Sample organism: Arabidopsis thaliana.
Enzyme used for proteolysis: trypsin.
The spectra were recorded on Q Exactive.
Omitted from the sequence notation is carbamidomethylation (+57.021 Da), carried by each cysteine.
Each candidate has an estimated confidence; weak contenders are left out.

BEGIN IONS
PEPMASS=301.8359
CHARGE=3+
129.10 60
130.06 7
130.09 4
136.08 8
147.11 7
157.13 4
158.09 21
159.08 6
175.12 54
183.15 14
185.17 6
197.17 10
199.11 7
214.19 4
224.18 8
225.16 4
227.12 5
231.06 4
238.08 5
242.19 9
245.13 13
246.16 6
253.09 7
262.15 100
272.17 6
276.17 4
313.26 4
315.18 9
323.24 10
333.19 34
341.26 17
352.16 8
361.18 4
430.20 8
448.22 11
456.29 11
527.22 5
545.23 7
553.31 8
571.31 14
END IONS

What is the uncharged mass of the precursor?
It is 902.486 Da, since (m/z − 1.00728) × 3 gives that value.

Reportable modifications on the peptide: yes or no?
No.

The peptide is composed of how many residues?
The peptide has 8 residues.

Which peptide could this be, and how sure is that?
1. KLVDDASR (prob. 99%)

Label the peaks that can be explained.
y(1) 175.12
y(2) 262.15
y(3) 333.19
y(4) 448.22
b(2) 242.19
b(3) 341.26
b(4) 456.29
b(5) 571.31
y(1)-17 158.09
y(2)-17 245.13
y(3)-18 315.18
y(4)-18 430.20
y(5)-18 545.23
b(2)-18 224.18
b(2)-17 225.16
b(3)-18 323.24
b(5)-18 553.31
a(2) 214.19
a(3) 313.26
int. AS 159.08
int. DD 231.06

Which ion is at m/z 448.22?
Peak m/z 448.22 -> y(4): the last 4 residues (DASR), charge 1+.

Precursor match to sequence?
Taking 301.8347 as the calculated m/z, the error equals +4.1 ppm.